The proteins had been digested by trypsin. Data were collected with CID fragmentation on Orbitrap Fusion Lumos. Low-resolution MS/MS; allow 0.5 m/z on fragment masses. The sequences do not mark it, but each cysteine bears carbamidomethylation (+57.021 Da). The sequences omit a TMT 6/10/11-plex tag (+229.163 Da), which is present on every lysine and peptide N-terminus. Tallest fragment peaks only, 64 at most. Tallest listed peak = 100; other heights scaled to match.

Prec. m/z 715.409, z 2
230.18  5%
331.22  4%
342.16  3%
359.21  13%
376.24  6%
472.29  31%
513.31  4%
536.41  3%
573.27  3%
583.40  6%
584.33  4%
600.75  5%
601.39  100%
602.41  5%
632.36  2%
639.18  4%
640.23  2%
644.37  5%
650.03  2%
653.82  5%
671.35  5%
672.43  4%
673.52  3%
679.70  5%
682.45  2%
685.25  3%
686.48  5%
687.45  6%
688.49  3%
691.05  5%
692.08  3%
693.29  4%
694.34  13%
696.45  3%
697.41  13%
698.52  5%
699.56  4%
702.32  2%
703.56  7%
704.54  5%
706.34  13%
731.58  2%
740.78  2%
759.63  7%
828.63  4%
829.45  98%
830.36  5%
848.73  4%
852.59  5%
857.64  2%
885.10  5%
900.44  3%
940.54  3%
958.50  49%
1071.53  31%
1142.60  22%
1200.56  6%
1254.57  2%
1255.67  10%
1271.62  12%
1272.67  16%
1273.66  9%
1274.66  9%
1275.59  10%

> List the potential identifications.
1) ELELDELALR 99%

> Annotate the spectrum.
[(331.22, "a1+"), (342.16, "y3-NH3+"), (359.21, "b1+ or y3+"), (472.29, "y4+ or b2+"), (573.27, "a3+"), (601.39, "y5+"), (602.41, "y5+ 13C"), (686.48, "a4+"), (696.45, "b4-H2O+"), (697.41, "b4-NH3+"), (698.52, "b4-NH3+ 13C"), (706.34, "precursor-H2O++"), (829.45, "y7+"), (830.36, "y7+ 13C"), (958.50, "y8+"), (1071.53, "y9+ or b7+"), (1142.60, "b8+"), (1255.67, "b9+")]